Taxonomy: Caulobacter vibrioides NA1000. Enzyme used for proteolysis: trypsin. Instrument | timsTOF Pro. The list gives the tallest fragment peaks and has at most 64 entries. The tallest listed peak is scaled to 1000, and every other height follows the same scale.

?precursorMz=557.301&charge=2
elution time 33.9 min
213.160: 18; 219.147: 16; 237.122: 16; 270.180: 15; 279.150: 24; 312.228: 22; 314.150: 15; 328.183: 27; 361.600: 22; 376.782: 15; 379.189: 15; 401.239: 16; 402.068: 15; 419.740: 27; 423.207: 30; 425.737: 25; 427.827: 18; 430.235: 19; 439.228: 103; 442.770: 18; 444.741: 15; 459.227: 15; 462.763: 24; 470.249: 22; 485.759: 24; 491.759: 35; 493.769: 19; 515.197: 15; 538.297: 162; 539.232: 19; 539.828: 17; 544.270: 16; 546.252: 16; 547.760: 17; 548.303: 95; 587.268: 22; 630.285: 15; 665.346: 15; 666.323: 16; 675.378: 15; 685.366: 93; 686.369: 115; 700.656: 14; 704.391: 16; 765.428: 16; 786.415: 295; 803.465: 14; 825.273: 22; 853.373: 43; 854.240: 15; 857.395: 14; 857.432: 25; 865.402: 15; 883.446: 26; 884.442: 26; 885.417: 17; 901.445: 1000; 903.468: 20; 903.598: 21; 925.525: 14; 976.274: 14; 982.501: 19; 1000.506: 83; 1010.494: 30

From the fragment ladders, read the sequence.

In neutral form, the 2+ precursor at m/z 557.301 has a mass of 1112.587 Da.

y ladder (C-terminus first), start = water + proton (19.018):
y 439.228: +420.210 = a gap, left open
y 538.297: +99.069 = V
y 685.366: +147.069 = F
y 786.415: +101.049 = T
y 901.445: +115.030 = D
y 1000.506: +99.061 = V
The whole peptide (MH+) lies 113.09 above the last y ion, matching L/I

b fragments, read from the N-terminus, starting with one proton (1.007):
b2 213.160: +212.153 = a gap (could be L/I + V, in either order)
b3 328.183: +115.023 = D
b 675.378: +347.195 = a gap, left open
Subtracting water and the last b ion from MH+: 420.21 = a gap, left open

Together the steps give LVDTFV(420.210 Da), with each open stretch written as its mass. Each L may be isoleucine.

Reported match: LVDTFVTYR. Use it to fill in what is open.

420.210 Da is TYR, whose residues add up to 420.212.
Peptide mass: 1112.587 Da (calculated).

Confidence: almost certain
Ion assignments: y3 = 439.228 | y4 = 538.297 | y5 = 685.366 | y6 = 786.415 | y7 = 901.445 | y8 = 1000.506 | b2 = 213.160 | b3 = 328.183 | b6 = 675.378 | y8-H2O = 982.501 | y8-H2O 2+ = 491.759 | precursor-H2O 2+ = 548.303